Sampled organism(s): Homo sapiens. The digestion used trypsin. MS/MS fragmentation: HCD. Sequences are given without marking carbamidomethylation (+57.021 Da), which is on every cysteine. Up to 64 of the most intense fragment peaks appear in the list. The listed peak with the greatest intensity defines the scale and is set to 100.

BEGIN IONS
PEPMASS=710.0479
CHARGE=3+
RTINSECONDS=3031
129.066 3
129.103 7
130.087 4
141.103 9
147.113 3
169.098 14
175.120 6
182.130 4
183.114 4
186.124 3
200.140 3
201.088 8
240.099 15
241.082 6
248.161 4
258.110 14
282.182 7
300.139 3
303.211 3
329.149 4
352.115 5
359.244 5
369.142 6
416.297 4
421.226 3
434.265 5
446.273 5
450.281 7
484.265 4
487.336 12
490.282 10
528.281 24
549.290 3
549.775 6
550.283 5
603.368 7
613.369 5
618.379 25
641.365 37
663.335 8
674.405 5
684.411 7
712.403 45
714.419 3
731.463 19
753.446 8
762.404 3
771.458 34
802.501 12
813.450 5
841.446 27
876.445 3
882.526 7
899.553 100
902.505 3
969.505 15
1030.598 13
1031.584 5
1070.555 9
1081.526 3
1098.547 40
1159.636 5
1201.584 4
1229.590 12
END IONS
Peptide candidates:
#1 REIEIAEQEMPALMALRK (near certain, 99%)
Chemical formula: C91H158N26O28S2
Bonds covered: 13 of 17
Order taken from the database: R1-E4, L16-R17
Assigned peaks: 147.113 y1, 416.297 y3, 487.336 y4, 618.379 y5, 731.463 y6, 802.501 y7, 899.553 y8, 450.281 y8^2, 1030.598 y9, 1159.636 y10, 528.281 b4, 641.365 b5, 712.403 b6, 841.446 b7, 421.226 b7^2, 969.505 b8, 1098.547 b9, 549.775 b9^2, 1229.590 b10, 129.103 y1-18, 130.087 y1-17, 200.140 y3-17^2, 882.526 y8-17, 1081.526 b9-17, 613.369 a5, 684.411 a6, 813.450 a7, 1070.555 a9, 141.103 internal PA-28, 169.098 internal PA, 201.088 internal AE, 240.099 internal EQ-18, 258.110 internal EQ, 282.182 internal PAL, 300.139 internal MPA, 329.149 internal AEQ